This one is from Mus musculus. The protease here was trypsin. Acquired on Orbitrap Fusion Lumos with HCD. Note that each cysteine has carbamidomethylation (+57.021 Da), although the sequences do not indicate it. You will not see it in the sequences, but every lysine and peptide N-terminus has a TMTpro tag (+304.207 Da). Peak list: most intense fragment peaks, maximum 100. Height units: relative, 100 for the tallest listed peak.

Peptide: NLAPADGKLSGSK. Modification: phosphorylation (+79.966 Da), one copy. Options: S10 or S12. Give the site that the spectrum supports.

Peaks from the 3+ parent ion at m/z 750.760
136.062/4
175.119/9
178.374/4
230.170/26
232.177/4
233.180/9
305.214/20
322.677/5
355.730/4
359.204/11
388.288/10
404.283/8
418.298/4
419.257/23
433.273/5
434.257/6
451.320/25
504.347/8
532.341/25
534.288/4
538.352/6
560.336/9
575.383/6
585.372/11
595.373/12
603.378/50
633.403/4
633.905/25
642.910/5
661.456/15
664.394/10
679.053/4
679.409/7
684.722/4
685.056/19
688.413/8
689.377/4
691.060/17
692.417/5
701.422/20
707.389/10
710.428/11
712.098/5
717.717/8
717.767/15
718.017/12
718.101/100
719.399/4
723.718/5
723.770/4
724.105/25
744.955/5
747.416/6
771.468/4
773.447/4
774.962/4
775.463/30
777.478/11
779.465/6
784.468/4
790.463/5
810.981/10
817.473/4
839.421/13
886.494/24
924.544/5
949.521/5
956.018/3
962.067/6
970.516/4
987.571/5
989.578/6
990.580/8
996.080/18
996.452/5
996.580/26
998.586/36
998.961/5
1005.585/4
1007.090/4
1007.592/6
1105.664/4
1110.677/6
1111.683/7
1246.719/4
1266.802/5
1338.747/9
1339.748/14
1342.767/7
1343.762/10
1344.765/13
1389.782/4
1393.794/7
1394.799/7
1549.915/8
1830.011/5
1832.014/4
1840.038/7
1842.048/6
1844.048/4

With the modification at S10, the peptide reads NLAPADGKLS(ph)GSK. There is a fit between y2 at 538.352 and y3 at 595.373 and S10, and none between y2 at 538.352 and y3 at 595.373 and S12.

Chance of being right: 99%
Peak annotations: 305.214: intact tag; 419.257: b1; 451.320: y1; 504.347: a2; 532.341: b2; 538.352: y2; 575.383: a3; 585.372: b3-18; 595.373: y3; 603.378: b3; 633.905: y7-98^2; 664.394: y4-98; 679.409: b8-18^2; 688.413: b8^2; 718.101: p-98^3; 744.955: b9^2; 771.468: b5; 773.447: internal PADGK; 775.463: y10-98^2; 777.478: y5-98; 779.465: b10-98^2; 810.981: y11-98^2; 886.494: b6; 1266.802: y7-98; 1549.915: y10-98; 1832.014: y12